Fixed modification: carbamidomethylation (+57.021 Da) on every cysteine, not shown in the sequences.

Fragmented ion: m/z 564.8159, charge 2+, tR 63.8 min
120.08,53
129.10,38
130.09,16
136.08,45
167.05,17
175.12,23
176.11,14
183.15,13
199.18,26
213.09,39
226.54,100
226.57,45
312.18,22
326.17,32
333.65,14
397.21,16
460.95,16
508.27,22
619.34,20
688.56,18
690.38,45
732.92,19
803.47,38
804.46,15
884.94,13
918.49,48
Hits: {"LPDLAEITTR": 0.99}
Molecular formula: C49H85N13O17; Monoisotopic mass: 1127.6186 Da; Error: -1.2 ppm; Matched intensity: 34%; Backbone bonds with an ion: 6 of 9; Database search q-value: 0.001; Precursor neutral mass: 1127.617 Da
Assigned peaks:
ion	m/z
y8	918.49
y6	690.38
y7	803.47
b3	326.17
y1	175.12
y9++	508.27
y5	619.34
int(PDLA)	397.21
a2	183.15

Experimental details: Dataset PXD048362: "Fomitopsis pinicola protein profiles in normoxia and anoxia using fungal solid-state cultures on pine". This sample is of Fomitopsis pinicola origin. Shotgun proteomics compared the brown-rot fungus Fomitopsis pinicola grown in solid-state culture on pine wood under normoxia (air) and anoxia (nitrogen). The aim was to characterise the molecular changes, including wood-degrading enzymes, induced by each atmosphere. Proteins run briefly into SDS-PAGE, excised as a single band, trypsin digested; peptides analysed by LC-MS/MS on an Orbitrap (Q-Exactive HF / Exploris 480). Digestion was done with trypsin. Acquired on Orbitrap Exploris 480.